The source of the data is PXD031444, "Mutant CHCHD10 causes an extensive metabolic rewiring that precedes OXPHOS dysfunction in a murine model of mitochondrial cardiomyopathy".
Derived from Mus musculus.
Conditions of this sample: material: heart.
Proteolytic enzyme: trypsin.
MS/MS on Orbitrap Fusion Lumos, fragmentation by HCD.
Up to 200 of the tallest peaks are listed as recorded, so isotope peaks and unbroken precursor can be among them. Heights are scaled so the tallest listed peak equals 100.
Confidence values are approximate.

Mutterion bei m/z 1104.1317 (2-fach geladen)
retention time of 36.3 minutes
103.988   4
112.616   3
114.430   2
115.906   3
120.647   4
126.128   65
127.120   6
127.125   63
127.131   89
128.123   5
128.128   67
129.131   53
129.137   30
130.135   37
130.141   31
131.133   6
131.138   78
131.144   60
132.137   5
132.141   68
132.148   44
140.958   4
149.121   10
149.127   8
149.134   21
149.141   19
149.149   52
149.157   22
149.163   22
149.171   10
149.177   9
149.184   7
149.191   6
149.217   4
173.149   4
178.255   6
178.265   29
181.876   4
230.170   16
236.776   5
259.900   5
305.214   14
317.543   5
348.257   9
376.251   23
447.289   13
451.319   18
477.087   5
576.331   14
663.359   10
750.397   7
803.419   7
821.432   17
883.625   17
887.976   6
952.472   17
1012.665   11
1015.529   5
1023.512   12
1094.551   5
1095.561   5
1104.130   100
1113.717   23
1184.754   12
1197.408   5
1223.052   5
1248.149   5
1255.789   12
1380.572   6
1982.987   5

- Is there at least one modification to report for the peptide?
  Yes, modified as follows: a TMTpro tag on the N-terminus, a TMTpro tag on K12 and a TMTpro tag on K13.

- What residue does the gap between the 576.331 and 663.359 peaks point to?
  Gap 87.028: serine (S), residue mass 87.032.

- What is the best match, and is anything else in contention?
  (+304.21)-AAESSAMAATEK(+304.21)K(+304.21)
Probability correct: 0.99
Also possible: none in contention

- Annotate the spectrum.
  126.128 (reporter ion) | 127.120 (reporter ion) | 127.125 (reporter ion) | 127.131 (reporter ion) | 128.123 (reporter ion) | 128.128 (reporter ion) | 129.131 (reporter ion) | 129.137 (reporter ion) | 130.135 (reporter ion) | 130.141 (reporter ion) | 131.133 (reporter ion) | 131.138 (reporter ion) | 131.144 (reporter ion) | 132.137 (reporter ion) | 132.141 (reporter ion) | 132.148 (reporter ion) | 305.214 (tag ion) | 348.257 (a1) | 376.251 (b1) | 447.289 (b2) | 451.319 (y1) | 576.331 (b3) | 663.359 (b4) | 750.397 (b5) | 803.419 (b6-H2O) | 821.432 (b6) | 883.625 (y2) | 952.472 (b7) | 1012.665 (y3) | 1023.512 (b8) | 1094.551 (b9) | 1095.561 (b9 13C) | 1104.130 (precursor²⁺) | 1113.717 (y4) | 1184.754 (y5) | 1255.789 (y6)

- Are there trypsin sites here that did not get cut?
  1 altogether: after K12.

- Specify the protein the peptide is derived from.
  NADH dehydrogenase [ubiquinone] 1 alpha subcomplex subunit 7 (Ndufa7, Q9Z1P6), residues 81 to 93.

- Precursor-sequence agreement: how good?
  The m/z should be 1104.1297 in theory, so the error is +1.8 ppm.